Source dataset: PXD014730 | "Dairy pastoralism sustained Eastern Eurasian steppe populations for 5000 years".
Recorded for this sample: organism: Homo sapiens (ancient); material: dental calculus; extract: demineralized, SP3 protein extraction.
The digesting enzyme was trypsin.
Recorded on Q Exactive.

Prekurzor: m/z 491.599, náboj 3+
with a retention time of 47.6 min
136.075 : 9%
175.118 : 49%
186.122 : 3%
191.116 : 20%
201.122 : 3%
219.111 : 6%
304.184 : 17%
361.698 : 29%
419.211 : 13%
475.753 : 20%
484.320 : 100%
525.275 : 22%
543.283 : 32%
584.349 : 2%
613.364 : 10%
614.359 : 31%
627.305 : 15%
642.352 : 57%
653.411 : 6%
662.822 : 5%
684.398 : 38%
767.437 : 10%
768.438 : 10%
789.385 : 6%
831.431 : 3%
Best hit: RGELSVM(+15.99)AEPVLR - fairly confident
Modified residues: oxidation on M7
Intensity explained: 70%
Backbone bonds with an ion: 6 of 12
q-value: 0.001
Order not fixed by the main ion series: R1-S5, P10-L12
Fragment matches: y_1 175.118 | int LS 201.122 | y_4 484.320 | b_5-H2O 525.275 | b_5 543.283 | y_5 613.364 | a_6 614.359 | b_6 642.352 | y_6 684.398 | y_7-CH4SO 767.437 | b_7 789.385 | y_7 831.431